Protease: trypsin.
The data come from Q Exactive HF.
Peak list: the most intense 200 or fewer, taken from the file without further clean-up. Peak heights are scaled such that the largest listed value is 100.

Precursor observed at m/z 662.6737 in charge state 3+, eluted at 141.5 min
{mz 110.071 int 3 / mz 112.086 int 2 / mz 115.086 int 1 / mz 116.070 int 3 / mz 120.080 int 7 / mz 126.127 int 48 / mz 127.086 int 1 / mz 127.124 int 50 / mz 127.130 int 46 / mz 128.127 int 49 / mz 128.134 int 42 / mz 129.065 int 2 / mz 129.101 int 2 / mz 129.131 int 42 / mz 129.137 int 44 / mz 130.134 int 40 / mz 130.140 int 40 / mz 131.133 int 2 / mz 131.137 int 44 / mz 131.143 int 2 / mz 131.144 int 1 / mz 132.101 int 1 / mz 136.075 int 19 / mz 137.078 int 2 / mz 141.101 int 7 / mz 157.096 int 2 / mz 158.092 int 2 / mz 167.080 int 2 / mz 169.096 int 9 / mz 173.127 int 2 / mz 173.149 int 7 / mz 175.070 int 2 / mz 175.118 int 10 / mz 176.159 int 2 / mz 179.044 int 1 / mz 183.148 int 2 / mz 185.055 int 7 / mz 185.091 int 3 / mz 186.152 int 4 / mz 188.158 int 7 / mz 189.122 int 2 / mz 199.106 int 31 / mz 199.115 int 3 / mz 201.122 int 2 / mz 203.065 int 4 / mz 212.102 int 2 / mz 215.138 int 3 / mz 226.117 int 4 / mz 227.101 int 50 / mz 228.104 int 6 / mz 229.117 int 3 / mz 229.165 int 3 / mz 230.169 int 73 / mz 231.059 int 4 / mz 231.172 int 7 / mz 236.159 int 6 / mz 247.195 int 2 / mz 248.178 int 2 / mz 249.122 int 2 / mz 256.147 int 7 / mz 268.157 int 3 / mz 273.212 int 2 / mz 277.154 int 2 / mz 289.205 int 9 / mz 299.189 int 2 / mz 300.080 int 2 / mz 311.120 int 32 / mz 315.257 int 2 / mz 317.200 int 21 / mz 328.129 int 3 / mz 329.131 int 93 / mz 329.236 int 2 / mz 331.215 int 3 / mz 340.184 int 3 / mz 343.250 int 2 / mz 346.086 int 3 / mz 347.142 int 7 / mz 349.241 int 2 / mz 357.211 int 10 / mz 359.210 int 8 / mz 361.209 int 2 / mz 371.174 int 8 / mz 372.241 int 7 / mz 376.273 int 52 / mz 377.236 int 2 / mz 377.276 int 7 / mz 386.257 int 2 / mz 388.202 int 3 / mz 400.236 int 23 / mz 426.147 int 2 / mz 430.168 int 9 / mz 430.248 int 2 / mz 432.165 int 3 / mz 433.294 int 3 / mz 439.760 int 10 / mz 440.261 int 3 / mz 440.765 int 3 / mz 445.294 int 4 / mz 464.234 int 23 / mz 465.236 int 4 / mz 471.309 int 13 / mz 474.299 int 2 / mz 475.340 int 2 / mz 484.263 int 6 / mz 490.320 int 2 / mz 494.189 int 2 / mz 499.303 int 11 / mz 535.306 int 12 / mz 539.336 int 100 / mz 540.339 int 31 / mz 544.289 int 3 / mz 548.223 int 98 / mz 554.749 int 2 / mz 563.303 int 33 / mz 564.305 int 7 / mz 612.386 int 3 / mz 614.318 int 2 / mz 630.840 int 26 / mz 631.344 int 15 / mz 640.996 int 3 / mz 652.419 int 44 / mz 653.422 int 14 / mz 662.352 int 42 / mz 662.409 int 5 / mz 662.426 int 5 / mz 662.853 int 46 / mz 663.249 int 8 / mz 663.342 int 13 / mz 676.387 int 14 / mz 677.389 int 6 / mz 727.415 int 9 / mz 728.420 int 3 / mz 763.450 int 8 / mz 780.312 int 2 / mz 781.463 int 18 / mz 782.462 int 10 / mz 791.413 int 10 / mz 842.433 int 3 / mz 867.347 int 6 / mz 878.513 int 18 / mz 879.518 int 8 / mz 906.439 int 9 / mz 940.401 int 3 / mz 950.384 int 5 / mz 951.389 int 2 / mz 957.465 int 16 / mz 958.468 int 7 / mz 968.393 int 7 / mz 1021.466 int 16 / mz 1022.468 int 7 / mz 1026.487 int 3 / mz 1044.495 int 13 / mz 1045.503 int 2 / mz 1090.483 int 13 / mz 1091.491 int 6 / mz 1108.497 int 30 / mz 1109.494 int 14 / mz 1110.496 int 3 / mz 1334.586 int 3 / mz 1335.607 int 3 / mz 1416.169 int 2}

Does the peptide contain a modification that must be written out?
Yes. On the peptide: a TMT 6/10/11-plex tag on the N-terminus, oxidation on M2 and a TMT 6/10/11-plex tag on K13.

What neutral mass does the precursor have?
The calculation (m/z − 1.00728) × 3 returns 1984.999 Da.

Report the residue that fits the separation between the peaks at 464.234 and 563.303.
The match is valine (V): gap 99.069, residue mass 99.068.

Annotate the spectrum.
  376.27 y1
  539.34 y2
  652.42 y3
  781.46 y4
  878.51 y5
  439.76 y5^2+
  317.20 b1
  464.23 b2
  563.30 b3
  676.39 b4
  791.41 b5
  906.44 b6
  1021.47 b7
  1108.50 b8
  1334.59 b10
  763.45 y4-H2O
  400.24 b2-CH4SO
  499.30 b3-CH4SO
  612.39 b4-CH4SO
  727.42 b5-CH4SO
  957.47 b7-CH4SO
  1044.50 b8-CH4SO
  1090.48 b8-H2O
  289.21 a1
  535.31 a3
  340.18 int PEI
  346.09 int DDD
  136.08 immonium Y
  230.17 intact tag
  126.13 reporter ion
  127.12 reporter ion
  127.13 reporter ion
  128.13 reporter ion
  128.13 reporter ion
  129.13 reporter ion
  129.14 reporter ion
  130.13 reporter ion
  130.14 reporter ion
  131.13 reporter ion
  131.14 reporter ion
  131.14 reporter ion
  131.14 reporter ion
  137.08 immonium Y iso1
  231.17 intact tag iso1
  377.28 y1 iso1
  440.26 y5^2+ iso1
  440.77 y5^2+ iso2
  465.24 b2 iso1
  540.34 y2 iso1
  564.31 b3 iso1
  653.42 y3 iso1
  677.39 b4 iso1
  728.42 b5-CH4SO iso1
  782.46 y4 iso1
  879.52 y5 iso1
  958.47 b7-CH4SO iso1
  1022.47 b7 iso1
  1045.50 b8-CH4SO iso1
  1091.49 b8-H2O iso1
  1109.49 b8 iso1
  1110.50 b8 iso2

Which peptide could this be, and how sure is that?
(tmt)-SM(ox)VLDDDSPEIYK(tmt)
Certainty: very high, 99%
Likely also present: (tmt)-EANSC(mmts)STPAGL (2+), giving y1 132.10, y2 189.12, y4 357.21, b2 430.25, b3 544.29, b5 780.31, b6 867.35, b7 968.39